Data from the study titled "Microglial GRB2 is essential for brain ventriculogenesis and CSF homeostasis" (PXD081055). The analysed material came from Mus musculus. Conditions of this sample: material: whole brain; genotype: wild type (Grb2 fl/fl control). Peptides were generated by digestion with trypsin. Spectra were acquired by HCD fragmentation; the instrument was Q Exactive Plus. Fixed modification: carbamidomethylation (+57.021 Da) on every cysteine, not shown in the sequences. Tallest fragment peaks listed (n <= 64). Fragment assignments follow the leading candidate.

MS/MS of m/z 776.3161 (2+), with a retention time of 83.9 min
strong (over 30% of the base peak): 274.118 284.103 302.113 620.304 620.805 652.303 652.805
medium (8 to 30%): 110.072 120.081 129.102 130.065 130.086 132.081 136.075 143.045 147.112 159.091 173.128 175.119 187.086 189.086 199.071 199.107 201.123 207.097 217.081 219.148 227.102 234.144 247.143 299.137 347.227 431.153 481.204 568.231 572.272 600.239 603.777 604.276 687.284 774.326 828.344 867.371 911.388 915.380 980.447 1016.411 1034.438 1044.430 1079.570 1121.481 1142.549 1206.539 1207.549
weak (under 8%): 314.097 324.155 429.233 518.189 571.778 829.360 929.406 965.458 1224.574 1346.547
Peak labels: 207.097 y2 +TS, 687.284 y6, 774.326 y7 +S, 1034.438 y9 +PY, 1121.481 y10 +S, 302.113 b2 +DW, 431.153 b3 +E, 518.189 b4 +S, 189.086 y2-H2O, 284.103 b2-H2O, 274.118 a2, 481.204 internal HDLD, 600.239 internal PYSHD, 110.072 imm H, 136.075 imm Y, 159.091 imm W
Candidate peptides:
1) DWESPYSHDLDTS 99%
Mods: none
Theoretical neutral mass: 1550.6161 Da
Error: +1.0 ppm
Bond coverage: 6 of 12
Neutral mass: 1550.618 Da
Stretches of unproven order: D1-W2, P5-Y6, H8-D11, T12-S13